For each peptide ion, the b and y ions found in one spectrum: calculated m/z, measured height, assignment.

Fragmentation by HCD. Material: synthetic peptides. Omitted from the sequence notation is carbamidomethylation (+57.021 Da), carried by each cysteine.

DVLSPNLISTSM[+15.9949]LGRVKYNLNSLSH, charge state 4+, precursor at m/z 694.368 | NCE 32
156.0768 58 y_1
215.1026 100 b_2
243.1088 29 y_2
328.1867 37 b_3
356.1928 5 y_3
415.2187 18 b_4
443.2249 7 y_4
557.2678 8 y_5
578.9700 2 y_15 3+
587.8144 4 y_10 2+
612.6526 2 y_16 3+
626.3144 1 b_6
641.6633 19 y_17 3+
670.3519 4 y_6
679.3580 12 y_18 3+
694.3757 37 y_12 2+
717.0527 7 y_19 3+
739.3985 1 b_7
750.9177 6 y_13 2+
755.0670 7 y_20 3+
784.3948 7 y_7
787.4179 75 y_21 3+
816.4285 32 y_22 3+
824.4354 4 y_14 2+
854.1232 3 y_23 3+
867.9514 9 y_15 2+
918.4753 16 y_16 2+
947.4581 8 y_8
961.9913 73 y_17 2+
1018.5333 42 y_18 2+
1075.0753 17 y_19 2+
1132.0968 12 y_20 2+
1174.6215 2 y_10
1180.6232 5 y_21 2+

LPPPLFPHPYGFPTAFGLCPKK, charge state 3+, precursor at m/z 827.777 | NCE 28
147.1128 3 y_1
211.1441 38 b_2
308.1969 6 b_3
372.2605 10 y_3
532.2912 3 y_4
559.8050 9 y_10 2+
682.3635 3 b_12 2+
702.3967 5 y_6
791.9080 15 y_14 2+
849.4651 4 y_7
899.5138 3 b_8
908.9638 8 y_16 2+
920.5023 5 y_8
1021.5499 5 y_9
1039.0400 3 y_18 2+
1087.5664 24 y_19 2+
1118.6027 18 y_10
1136.0928 100 y_20 2+
1184.6191 3 y_21 2+
1265.6711 2 y_11
1322.6925 7 y_12
1582.8086 5 y_14
1816.9203 2 y_16

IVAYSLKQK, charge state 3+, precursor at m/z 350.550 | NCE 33
147.1128 15 y_1
213.1598 13 b_2
258.6788 1 y_4 2+
275.1714 53 y_2
284.1969 3 b_3
302.1949 13 y_5 2+
383.7265 31 y_6 2+
403.2664 59 y_3
419.2451 12 y_7 2+
468.7793 1 y_8 2+
516.3504 30 y_4
603.3824 100 y_5
766.4457 36 y_6
837.4828 20 y_7

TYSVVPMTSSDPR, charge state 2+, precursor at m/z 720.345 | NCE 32
175.1190 3 y_1
265.1183 16 b_2
272.1717 100 y_2
352.1503 10 b_3
445.7055 2 y_8 2+
451.2187 7 b_4
550.2871 2 b_5
561.2627 1 y_5
662.3104 2 y_6
793.3509 2 y_7
890.4036 88 y_8
989.4720 13 y_9
1088.5405 3 y_10
1175.5725 12 y_11

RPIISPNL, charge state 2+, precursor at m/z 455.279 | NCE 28
132.1019 15 y_1
246.1448 4 y_2
254.1611 3 b_2
284.1843 3 b_5 2+
332.7107 3 b_6 2+
343.1976 16 y_3
367.2452 6 b_3
389.7321 2 b_7 2+
430.2296 7 y_4
480.3293 31 b_4
543.3137 1 y_5
567.3613 100 b_5
664.4141 1 b_6
778.4570 50 b_7

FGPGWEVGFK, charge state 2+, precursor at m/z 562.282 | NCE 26
147.1128 2 y_1
205.0972 6 b_2
294.1812 1 y_2
302.1499 1 b_3
351.2027 4 y_3
359.1714 1 b_4
383.2001 1 y_6 2+
411.7109 1 y_7 2+
450.2711 3 y_4
460.2372 100 y_8 2+
488.7480 16 y_9 2+
545.2507 2 b_5
579.3137 5 y_5
674.2933 1 b_6
765.3930 6 y_6
773.3617 1 b_7
822.4145 10 y_7
830.3832 1 b_8
919.4672 11 y_8
976.4887 9 y_9